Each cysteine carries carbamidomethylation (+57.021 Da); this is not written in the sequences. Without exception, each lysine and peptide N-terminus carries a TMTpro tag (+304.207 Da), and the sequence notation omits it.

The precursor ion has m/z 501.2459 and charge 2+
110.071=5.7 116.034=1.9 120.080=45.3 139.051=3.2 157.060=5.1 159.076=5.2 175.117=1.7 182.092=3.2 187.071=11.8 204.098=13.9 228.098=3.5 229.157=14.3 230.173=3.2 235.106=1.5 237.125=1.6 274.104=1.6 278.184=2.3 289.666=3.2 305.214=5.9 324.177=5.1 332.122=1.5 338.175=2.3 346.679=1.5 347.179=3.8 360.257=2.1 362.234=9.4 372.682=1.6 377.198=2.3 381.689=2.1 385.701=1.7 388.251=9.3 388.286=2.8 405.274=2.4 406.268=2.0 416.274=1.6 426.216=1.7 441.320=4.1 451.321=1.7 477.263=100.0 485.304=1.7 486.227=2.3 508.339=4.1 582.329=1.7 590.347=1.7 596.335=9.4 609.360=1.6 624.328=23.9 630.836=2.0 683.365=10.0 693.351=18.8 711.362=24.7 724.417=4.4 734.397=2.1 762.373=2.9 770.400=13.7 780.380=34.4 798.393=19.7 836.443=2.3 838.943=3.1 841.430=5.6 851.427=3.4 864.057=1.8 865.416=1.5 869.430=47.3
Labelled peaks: 204.098 y2 | 362.234 b1 | 477.263 b2 | 624.328 b3 | 711.362 b4 | 798.393 b5 | 869.430 b6 | 116.034 y1-NH3 | 187.071 y2-NH3 | 274.104 y3-NH3 | 693.351 b4-H2O | 780.380 b5-H2O | 851.427 b6-H2O | 596.335 a3 | 683.365 a4 | 770.400 a5 | 841.430 a6 | 159.076 int(SA) | 235.106 int(FS) | 120.080 imm(F) | 305.214 cleaved tag
Best hit: GDFSSAN
How sure: secure
Modifications: only the fixed ones | Theoretical neutral mass: 1000.4786 Da | Error: -1.4 ppm | Protein match: Fibrinogen alpha chain (FGA, P02671) | Position in protein: 115-121 | Measured neutral mass: 1000.477 Da | Peptide ends: one end was not made by the enzyme | Stretches of unproven order: none

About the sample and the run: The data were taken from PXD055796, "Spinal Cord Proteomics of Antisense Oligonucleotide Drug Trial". The specimen is from Homo sapiens. The enzyme used for digestion was trypsin. Recorded with HCD fragmentation (instrument: Orbitrap Astral).